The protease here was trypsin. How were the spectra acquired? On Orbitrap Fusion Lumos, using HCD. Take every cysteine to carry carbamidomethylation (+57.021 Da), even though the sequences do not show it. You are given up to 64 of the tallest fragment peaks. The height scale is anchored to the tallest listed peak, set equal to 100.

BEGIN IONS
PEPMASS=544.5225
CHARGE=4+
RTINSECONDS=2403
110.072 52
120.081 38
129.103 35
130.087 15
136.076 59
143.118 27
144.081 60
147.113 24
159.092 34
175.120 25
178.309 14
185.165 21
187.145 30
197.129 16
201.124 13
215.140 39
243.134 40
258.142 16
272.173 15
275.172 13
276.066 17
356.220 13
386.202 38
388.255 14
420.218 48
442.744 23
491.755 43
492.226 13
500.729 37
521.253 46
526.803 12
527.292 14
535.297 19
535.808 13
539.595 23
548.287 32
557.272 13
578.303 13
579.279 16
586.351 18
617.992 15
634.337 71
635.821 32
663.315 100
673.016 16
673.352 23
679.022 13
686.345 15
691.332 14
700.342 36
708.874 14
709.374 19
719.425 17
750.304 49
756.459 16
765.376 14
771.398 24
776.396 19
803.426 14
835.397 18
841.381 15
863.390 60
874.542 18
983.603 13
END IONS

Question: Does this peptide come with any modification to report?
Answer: None.

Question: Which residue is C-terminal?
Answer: That is lysine (K).

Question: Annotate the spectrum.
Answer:
110.072,imm H
129.103,y1-H2O
130.087,y1-NH3
136.076,imm Y
147.113,y1
215.140,a2
243.134,b2
275.172,y2
356.220,b3
388.255,y3
548.287,y4
578.303,b9++
635.821,b10++
663.315,y5
691.332,b11-H2O++
700.342,b11++
776.396,y6

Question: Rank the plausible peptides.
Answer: LELLHKEYEDEIDCLQK - firm
Further peaks fit a co-eluting peptide: RYGDEELHLCVSR, charge 3, m/z 545.26; its peaks: y1 175.120, y4 521.253, y5 634.337, b6 750.304, y6 771.398, b7 863.390